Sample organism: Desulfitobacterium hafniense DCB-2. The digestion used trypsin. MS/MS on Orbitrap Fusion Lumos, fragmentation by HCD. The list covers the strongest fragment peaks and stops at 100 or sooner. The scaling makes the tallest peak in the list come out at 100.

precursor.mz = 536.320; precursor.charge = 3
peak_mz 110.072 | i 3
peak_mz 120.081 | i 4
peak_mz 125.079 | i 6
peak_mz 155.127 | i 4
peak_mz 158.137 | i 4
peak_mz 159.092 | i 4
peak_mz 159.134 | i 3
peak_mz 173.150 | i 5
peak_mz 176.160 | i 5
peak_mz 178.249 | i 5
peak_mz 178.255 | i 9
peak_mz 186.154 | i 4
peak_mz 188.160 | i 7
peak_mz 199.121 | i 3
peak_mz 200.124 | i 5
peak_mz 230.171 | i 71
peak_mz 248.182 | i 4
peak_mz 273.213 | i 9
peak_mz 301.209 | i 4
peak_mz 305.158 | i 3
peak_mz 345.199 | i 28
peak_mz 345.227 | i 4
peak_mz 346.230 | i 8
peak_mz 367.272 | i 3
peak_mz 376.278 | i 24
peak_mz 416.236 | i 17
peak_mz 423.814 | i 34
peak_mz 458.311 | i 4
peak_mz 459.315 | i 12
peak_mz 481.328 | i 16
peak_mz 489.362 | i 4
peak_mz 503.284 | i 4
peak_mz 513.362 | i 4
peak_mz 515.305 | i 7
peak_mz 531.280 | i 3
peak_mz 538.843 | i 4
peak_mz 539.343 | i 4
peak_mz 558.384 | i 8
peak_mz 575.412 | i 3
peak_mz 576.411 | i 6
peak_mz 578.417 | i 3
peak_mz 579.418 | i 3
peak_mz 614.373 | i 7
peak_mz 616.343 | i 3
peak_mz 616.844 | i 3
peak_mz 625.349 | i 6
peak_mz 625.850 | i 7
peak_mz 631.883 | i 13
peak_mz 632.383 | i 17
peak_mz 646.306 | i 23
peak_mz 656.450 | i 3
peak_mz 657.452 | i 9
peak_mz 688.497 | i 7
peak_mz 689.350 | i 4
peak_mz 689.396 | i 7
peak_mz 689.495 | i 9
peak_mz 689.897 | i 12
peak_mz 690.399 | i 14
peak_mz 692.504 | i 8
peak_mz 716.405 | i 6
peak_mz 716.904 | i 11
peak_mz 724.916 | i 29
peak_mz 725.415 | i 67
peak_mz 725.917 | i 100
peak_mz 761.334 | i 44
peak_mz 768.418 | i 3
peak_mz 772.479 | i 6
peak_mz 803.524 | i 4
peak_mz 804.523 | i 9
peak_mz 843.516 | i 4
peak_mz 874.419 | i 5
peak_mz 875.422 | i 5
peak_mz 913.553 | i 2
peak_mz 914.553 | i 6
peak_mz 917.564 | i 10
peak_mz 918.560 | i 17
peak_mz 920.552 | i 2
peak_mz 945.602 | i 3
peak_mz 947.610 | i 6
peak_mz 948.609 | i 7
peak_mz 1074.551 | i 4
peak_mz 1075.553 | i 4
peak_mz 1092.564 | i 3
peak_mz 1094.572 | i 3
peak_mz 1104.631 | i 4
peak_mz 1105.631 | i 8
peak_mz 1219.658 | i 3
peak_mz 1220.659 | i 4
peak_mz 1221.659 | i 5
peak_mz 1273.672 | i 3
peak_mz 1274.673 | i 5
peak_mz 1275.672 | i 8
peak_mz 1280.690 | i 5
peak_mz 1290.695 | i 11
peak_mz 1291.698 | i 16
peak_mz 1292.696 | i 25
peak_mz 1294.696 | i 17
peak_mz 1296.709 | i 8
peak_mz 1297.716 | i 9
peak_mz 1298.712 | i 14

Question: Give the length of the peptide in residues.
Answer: It has 7 residues.

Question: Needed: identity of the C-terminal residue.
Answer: Lysine, symbol K.

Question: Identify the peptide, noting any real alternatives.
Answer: (+229.16)-DWDDIK(+229.16)K(+229.16) (confidence 99%)

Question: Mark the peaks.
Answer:
mz,ion
159.09,Imm-W
230.17,intact tag
345.20,b1
367.27,y2(2+)
376.28,y1
423.81,y3(2+)
481.33,y4(2+)
503.28,a2
531.28,b2
538.84,y5(2+)
539.34,y5(2+) 13C
616.34,b6(2+)
616.84,b6(2+) 13C
631.88,y6(2+)
632.38,y6(2+) 13C
646.31,b3
761.33,b4
874.42,b5
875.42,b5 13C

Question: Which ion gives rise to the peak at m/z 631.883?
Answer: At m/z 631.883: y6(2+), corresponding to the last 6 residues (WDDIKK), charge 2+.

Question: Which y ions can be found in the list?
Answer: y1, y2, y3, y4, y5 and y6.